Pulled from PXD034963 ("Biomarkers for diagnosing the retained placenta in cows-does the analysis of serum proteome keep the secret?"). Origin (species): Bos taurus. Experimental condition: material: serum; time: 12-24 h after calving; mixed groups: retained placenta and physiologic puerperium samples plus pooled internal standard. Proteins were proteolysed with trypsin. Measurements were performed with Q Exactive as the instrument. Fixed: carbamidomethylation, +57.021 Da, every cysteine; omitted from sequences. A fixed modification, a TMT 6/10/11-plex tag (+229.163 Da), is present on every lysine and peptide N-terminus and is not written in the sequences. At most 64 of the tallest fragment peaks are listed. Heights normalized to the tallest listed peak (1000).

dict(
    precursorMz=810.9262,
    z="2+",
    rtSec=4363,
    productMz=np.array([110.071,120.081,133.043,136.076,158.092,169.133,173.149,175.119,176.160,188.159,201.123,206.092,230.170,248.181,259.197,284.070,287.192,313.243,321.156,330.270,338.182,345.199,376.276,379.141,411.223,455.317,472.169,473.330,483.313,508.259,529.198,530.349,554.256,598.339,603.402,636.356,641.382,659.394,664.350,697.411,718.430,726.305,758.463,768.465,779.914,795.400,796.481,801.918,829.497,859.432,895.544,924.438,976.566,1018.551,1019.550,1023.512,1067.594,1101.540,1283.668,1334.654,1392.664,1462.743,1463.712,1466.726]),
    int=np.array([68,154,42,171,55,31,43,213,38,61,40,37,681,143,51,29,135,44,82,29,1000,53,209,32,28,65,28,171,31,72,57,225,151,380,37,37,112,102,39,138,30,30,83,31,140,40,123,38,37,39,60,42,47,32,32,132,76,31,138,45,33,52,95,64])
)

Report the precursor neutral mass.
The expression (m/z − 1.00728) × 2 evaluates to 1619.838 Da.

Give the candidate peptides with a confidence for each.
GPVDVVVGDTDYR (prob. 99%)

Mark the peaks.
136.076 Imm-Y
158.092 y(1)-NH3
175.119 y(1)
230.170 cleaved tag
259.197 a(1)
287.192 b(1)
321.156 y(2)-NH3
338.182 y(2)
411.223 int PVDV
455.317 a(3)
483.313 b(3)
554.256 y(4)
598.339 b(4)
697.411 b(5)
726.305 y(6)
796.481 b(6)
801.918 parent-H2O^2
895.544 b(7)
924.438 y(8)
1023.512 y(9)
1067.594 b(9)
1283.668 b(11)
1334.654 y(12)